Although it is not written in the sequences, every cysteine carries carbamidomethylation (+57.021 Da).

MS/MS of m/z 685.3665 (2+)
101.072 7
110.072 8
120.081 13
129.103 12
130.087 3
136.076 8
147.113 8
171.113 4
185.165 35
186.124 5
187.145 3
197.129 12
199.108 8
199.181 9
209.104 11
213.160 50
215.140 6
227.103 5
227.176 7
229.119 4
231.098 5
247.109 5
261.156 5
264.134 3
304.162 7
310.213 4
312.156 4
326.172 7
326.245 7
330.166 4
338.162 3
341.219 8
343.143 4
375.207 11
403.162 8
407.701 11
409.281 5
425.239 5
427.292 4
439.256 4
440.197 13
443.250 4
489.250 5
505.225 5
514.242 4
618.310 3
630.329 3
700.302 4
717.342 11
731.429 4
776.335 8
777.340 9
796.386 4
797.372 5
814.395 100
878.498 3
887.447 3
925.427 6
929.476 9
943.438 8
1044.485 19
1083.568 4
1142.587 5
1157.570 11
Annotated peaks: y1-H2O at 129.10; y1-NH3 at 130.09; y1 at 147.11; a2 at 185.17; int(LT-CO) at 187.15; int(LT-H2O) at 197.13; int(EP-CO) at 199.11; int(LL-CO) at 199.18; b2 at 213.16; int(LT) at 215.14; int(EP) at 227.10; int(LL) at 227.18; int(TE) at 231.10; b3 at 326.25; int(PMN) at 343.14; y3 at 375.21; y7²⁺ at 407.70; b4-H2O at 409.28; b4 at 427.29; int(PPMN) at 440.20; y4 at 489.25; y6 at 717.34; y7-NH3 at 797.37; y7 at 814.40; y8-H2O at 925.43; y8 at 943.44; y9 at 1044.49; y10 at 1157.57
Likeliest peptide: VLLTEPPMNPMK [near certain, 99%]
Modifications: none
Monoisotopic mass: 1368.7145 Da
Error: +2.9 ppm
Intensity explained: 66%
Bond coverage: 8 of 11
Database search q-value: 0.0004
Protein: Actin-related protein 2 (LOC116289565, A0A6P8HB76)
Neutral mass: 1368.718 Da
Residues whose order the peaks leave open: V1-L2, P7-M8, P10-M11

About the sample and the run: Sample species: Actinia fragacea. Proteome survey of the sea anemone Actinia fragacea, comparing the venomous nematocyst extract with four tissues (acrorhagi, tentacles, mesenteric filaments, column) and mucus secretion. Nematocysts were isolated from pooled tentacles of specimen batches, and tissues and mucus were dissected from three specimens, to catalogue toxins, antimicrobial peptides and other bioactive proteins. Conditions of this sample: extract: SDT buffer protein extract, trypsin digest. The proteins were cleaved with trypsin. The instrument in this experiment was Q Exactive HF; ions were fragmented by HCD.